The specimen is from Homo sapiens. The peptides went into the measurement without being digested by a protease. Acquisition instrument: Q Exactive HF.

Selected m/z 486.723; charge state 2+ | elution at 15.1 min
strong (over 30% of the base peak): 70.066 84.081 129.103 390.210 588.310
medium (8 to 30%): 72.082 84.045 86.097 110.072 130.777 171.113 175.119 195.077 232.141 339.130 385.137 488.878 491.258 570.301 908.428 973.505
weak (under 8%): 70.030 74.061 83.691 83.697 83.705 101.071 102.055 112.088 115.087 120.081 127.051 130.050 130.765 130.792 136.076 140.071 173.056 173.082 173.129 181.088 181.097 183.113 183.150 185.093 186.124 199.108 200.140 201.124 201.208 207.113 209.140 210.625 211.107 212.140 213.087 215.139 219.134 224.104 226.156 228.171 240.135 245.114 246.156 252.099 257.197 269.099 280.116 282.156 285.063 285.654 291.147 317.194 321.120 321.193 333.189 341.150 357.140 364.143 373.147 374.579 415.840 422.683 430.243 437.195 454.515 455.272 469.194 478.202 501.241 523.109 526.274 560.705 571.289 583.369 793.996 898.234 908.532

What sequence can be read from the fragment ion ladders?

Taking the precursor at m/z 486.723 with its charge of 2+, we get a neutral mass of 971.431 Da.

y series from the C-terminal end, starting value H2O + H+ (19.018):
y1 175.119: +156.101 = R
y2 232.141: +57.022 = G
y3 333.189: +101.048 = T
y4 390.210: +57.021 = G
y5 491.258: +101.048 = T
y6 588.310: +97.052 = P
Step from the last y ion to MH+: 384.13 = an open gap

b series, N-terminal residue first, counted from a proton (1.007):
b2 213.087: +212.080 = perhaps D + P (order unknown)
b4 385.137: +172.050 = perhaps D + G (order unknown)

So far the sequence reads {212.080}{172.050}PTGTGR, with masses in place of the unread parts.

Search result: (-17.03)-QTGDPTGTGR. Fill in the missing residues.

- (-17.03)-QT: calculated 212.080, observed 212.080
- GD: calculated 172.048, observed 172.050
Calculated mass 971.431 Da; observed 971.431 Da.

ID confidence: 99%
Peaks accounted for: imm(P) 70.066; imm(T) 74.061; a1 84.045; imm(Q) 101.071; imm(R-17) 112.088; y1 175.119; a2 185.093; b2-18 195.077; b2 213.087; y2 232.141; b3-18 252.099; y6-18^2 285.654; y3 333.189; a4 357.140; b4 385.137; y4 390.210; y5 491.258; y6-18 570.301; y6-17 571.289; y6 588.310